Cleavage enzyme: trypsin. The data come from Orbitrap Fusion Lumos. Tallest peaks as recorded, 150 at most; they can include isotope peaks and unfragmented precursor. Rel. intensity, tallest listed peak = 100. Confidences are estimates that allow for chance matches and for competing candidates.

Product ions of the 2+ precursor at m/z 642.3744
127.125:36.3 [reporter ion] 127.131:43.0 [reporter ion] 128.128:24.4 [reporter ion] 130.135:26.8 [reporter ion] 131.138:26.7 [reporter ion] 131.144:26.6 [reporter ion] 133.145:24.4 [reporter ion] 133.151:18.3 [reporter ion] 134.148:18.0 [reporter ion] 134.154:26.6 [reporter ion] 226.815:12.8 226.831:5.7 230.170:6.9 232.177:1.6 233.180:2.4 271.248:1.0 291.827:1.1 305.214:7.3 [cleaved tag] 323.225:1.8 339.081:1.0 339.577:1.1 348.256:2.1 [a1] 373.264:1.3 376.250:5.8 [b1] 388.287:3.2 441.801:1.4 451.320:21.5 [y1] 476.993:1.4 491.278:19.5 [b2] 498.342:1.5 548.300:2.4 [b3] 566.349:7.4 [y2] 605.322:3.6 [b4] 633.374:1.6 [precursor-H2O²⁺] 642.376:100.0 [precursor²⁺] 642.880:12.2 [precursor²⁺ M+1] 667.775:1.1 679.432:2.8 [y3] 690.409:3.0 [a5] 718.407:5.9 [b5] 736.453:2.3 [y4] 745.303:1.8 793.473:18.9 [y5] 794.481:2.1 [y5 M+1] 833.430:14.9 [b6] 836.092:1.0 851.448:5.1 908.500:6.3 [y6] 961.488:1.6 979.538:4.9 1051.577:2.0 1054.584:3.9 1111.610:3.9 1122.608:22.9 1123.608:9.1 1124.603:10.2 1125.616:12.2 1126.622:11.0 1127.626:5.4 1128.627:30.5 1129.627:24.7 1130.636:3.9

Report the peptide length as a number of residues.
Peptide length = 7 residues.

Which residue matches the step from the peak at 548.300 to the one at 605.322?
Gap: 57.022 | Match: glycine (G) | Residue mass: 57.021

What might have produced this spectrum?
[+304.2071]-ADGGLDK[+304.2071] - 99%